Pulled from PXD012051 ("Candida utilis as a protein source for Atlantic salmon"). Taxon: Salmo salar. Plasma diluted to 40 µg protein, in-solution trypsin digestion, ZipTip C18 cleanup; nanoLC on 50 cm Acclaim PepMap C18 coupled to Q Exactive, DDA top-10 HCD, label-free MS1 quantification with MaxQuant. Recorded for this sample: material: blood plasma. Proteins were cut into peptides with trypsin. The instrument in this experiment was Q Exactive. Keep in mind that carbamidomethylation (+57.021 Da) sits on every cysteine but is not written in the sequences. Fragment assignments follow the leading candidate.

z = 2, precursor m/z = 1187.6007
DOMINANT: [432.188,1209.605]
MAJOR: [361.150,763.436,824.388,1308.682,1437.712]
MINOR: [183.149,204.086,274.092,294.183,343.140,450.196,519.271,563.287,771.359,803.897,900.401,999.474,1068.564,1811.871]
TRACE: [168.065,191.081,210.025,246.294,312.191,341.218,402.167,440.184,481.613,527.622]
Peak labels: y10 at 1209.605, b4-H2O at 432.188, b3-H2O at 361.150, y12 at 1437.712, b7 at 824.388, y11 at 1308.682, b4 at 450.196, y6 at 771.359, b5 at 563.287, y4 at 519.271, y8 at 999.474, y7 at 900.401, b1 at 191.081
Interpretation: (+43.01)-FTSALNFIEVPLVEHDLCAR 90%
PTMs: carbamylation on the N-terminus
Elemental formula: C106H164N28O32S
Mass error: +3.4 ppm
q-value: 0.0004
Source protein: Vitamin K-dependent protein C (proc, A0A1S3LUK3)
Organism: Salmo salar
Order not shown by the fragments: T2-A4, N6-F7, P11-L12, H15-D16, L17-R20